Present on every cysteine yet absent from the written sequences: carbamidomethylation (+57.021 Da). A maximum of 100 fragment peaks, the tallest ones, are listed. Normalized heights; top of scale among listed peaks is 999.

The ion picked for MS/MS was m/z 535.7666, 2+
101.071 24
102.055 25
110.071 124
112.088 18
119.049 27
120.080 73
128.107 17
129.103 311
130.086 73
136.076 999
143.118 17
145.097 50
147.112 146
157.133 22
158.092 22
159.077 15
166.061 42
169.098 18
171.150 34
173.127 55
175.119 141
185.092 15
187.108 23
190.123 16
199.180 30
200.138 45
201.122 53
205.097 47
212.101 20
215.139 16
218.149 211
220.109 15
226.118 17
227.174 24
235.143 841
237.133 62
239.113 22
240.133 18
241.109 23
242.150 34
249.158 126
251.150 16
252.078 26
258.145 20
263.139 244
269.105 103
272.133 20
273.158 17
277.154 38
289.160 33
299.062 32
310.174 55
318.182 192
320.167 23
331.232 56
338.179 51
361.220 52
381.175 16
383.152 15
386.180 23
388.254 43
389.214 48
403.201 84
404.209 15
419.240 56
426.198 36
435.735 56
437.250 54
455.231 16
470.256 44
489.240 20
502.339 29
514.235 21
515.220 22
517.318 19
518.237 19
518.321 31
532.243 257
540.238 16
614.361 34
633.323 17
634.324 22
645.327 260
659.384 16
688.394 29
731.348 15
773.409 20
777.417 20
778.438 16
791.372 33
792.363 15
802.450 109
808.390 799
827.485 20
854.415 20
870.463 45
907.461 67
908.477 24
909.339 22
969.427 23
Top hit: YVYIENNR [almost certain]
PTMs: none
Elemental formula: C48H71N13O15
Mass error: -0.6 ppm
Matched intensity: 55%
Cleavages seen: 7 of 7
Matched peaks: 136.076 [Y immonium] | 235.143 [a2] | 808.390 [y6] | 645.327 [y5] | 532.243 [y4] | 263.139 [b2] | 175.119 [y1] | 249.158 [internal YI-CO] | 403.201 [y3] | 907.461 [y7] | 277.154 [internal YI] | 426.198 [b3] | 791.372 [y6-NH3] | 289.160 [y2] | 102.055 [E immonium] | 386.180 [y3-NH3] | 158.092 [y1-NH3] | 515.220 [y4-NH3] | 514.235 [y4-H2O] | 272.133 [y2-NH3] | 112.088 [R-NH3 immonium]

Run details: Sampled organism(s): Arabidopsis thaliana. Experimental condition: strain: Col-0; material: seedling nuclei; time: 15-day-old seedlings; medium: MS medium with 1% sucrose; extract: nuclear protein extract. The proteins underwent trypsin digestion. Tandem mass spectra were obtained on Q Exactive Plus.